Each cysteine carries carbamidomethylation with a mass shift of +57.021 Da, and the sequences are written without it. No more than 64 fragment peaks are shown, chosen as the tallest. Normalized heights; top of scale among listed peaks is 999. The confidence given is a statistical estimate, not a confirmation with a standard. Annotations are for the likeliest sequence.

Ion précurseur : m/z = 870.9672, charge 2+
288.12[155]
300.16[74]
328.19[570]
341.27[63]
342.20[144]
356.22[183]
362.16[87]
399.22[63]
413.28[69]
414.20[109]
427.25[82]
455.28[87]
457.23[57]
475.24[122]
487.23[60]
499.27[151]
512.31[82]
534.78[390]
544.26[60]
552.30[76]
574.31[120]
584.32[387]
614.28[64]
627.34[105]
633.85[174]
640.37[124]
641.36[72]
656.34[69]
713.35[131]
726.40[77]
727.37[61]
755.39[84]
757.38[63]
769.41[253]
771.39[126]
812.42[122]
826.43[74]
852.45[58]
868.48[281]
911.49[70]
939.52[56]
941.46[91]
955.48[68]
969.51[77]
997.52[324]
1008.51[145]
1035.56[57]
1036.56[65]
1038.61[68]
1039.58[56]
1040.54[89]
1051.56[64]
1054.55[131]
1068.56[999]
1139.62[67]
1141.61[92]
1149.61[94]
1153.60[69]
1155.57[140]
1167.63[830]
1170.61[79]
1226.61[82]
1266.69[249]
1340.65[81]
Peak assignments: b10+ 1068.56, b11+ 1167.63, int. VLD 328.19, b9+ 997.52, b8+ 868.48, b7+ 769.41, b12+ 1266.69, b3+ 356.22, int. LEV 342.20, b6+ 640.37, y4+ 475.24, y5+ 574.31, int. EVGQ 414.20, b11-H2O+ 1149.61, b4+ 455.28, y3+ 362.16, int. VVLD 427.25, b5+ 512.31, int. VEA 300.16, int. LEVG 399.22, y4-H2O+ 457.23
Top hit: ILEVGQEVEAVVLDID
Match confidence: 0.99
Formula: C77H129N17O28
Calculated monoisotopic mass: 1739.9193 Da
Share of listed intensity explained: 53%
Taxon: Myxococcus xanthus
Specificity: one end was not made by the enzyme
Residues whose order the peaks leave open: I1-E3, D14-D16

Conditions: The sample under study is from Myxococcus xanthus DK 1622. Recorded for this sample: strain: DK1622 background; material: cells. The enzyme used for digestion was trypsin. Spectra from Orbitrap Exploris 480, fragmentation method HCD.